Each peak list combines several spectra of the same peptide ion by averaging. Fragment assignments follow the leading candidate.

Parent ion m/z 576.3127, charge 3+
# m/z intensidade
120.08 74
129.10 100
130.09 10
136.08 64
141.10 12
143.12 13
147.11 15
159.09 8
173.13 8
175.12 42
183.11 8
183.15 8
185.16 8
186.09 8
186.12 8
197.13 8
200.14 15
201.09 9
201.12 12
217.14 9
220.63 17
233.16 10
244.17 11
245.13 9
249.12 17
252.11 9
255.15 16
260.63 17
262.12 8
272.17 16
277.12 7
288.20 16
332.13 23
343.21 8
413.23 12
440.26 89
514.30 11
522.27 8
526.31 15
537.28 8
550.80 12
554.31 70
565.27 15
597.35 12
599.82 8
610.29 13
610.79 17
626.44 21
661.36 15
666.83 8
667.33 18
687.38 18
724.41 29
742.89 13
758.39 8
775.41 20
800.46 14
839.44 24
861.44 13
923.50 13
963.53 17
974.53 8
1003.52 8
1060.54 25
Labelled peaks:
ion	m/z
y1	175.12
y2	272.17
y3	343.21
y4	440.26
y4 2+	220.63
y5	554.31
y7	724.41
y8	839.44
b5	514.30
b6	661.36
b7	775.41
b9	1003.52
b10	1060.54
y2-NH3	255.15
y5-NH3	537.28
b7-NH3	758.39
b10-NH3 2+	522.27
SL-CO internal	173.13
SL-H2O internal	183.11
GQ internal	186.09
SL internal	201.12
FN internal	262.12
imm F	120.08
Proposed sequence: KSLGQFNLDGINPAPR
Est. probability: 99%
Modifications: none
Calculated monoisotopic mass: 1725.9162 Da
Bonds covered: 11 of 15
Order taken from the database: K1-Q5

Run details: The sample analysed here came from Escherichia coli. Fragmentation was done with HCD.